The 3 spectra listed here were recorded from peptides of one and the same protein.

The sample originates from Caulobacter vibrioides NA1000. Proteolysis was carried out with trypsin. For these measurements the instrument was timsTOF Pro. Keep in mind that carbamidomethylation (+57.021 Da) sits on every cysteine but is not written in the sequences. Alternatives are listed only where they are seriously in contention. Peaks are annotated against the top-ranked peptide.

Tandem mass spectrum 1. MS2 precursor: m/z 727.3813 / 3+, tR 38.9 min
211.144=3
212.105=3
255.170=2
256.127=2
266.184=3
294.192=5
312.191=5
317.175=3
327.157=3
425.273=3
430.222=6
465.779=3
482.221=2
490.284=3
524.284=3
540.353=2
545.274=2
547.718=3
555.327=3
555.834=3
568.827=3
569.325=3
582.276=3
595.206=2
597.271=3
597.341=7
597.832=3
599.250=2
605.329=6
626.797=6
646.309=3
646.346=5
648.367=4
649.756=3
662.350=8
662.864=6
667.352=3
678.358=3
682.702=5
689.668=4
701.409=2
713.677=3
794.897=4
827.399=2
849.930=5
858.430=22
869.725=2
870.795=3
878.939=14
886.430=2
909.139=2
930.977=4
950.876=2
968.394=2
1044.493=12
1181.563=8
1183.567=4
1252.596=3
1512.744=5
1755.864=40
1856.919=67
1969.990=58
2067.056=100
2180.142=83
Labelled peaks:
y6: 646.35
y8: 858.43
y10: 1044.49
y11: 1181.56
y12: 1252.60
y12^2: 626.80
y14: 1512.74
y16^2: 849.93
y17: 1755.86
y18: 1856.92
y19: 1969.99
y20: 2067.06
b2: 211.14
b4: 425.27
b6: 569.33
b11^2: 568.83
b12^2: 597.34
y11-H2O^2: 582.28
parent: 2180.14
int(PIT): 312.19
Candidate peptides: {"LPITGSVFLAHGEPDATEGLR": "very strong, 99%"}

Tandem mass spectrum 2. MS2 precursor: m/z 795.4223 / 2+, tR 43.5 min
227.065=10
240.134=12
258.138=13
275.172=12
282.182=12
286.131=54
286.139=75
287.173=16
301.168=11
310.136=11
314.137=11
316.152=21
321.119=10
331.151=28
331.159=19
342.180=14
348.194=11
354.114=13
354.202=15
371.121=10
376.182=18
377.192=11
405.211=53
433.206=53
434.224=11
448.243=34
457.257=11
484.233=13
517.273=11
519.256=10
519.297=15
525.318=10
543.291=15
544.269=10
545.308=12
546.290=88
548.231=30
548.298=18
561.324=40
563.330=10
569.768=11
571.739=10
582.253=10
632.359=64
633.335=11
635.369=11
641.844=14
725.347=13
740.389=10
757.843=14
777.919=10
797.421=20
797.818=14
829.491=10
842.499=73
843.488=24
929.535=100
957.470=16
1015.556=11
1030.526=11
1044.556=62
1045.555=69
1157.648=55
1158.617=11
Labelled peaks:
y4: 448.24
y5: 561.32
y6: 632.36
y8: 842.50
y9: 929.54
y10: 1044.56
y11: 1157.65
b3: 286.14
b4: 433.21
b5: 546.29
a4: 405.21
int(PLA): 282.18
int(LDS): 316.15
y10 13C: 1045.56
Candidate peptides: {"GDIFLDSPLAIEATK": "very strong, 99%"}

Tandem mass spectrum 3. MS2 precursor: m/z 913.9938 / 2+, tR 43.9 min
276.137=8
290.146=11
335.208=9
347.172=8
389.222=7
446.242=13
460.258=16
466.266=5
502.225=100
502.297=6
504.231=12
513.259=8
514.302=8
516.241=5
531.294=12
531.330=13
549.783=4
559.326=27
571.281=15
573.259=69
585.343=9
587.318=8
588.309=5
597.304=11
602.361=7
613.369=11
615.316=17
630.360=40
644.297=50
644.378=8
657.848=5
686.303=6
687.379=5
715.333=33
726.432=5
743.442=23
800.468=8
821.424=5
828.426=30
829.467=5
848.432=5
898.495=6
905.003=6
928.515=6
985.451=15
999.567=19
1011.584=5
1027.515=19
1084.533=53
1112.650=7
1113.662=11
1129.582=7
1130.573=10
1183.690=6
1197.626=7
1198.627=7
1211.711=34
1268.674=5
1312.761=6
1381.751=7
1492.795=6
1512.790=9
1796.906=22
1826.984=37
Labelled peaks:
y2: 290.15
y4: 502.23
y5: 573.26
y6: 644.30
y7: 715.33
y8: 828.43
y10: 1027.52
y11: 1084.53
y12: 1197.63
y13: 1268.67
y14: 1381.75
b4: 446.24
b5: 559.33
b6: 630.36
b7: 743.44
b8: 800.47
b9: 928.52
b10: 999.57
b11: 1112.65
b12: 1183.69
y15-NH3: 1492.80
b7-NH3: 726.43
a5: 531.33
parent-H2O^2: 905.00
parent: 1826.98
int(FQ): 276.14
int(AFQ): 347.17
int(FQL): 389.22
int(AFQL): 460.26
y12 13C: 1198.63
Candidate peptides: {"VAFQLALGQALAAAPDDR": "very strong, 99%"}

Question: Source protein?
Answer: Metallo-beta-lactamase protein (CCNA_00854, A0A0H3C7Z2).

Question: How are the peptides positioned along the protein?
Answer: GDIFLDSPLAIEATK (276-290), LPITGSVFLAHGEPDATEGLR (421-441), VAFQLALGQALAAAPDDR (496-513).

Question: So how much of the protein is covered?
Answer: In residues: 54 of 530, or 10%.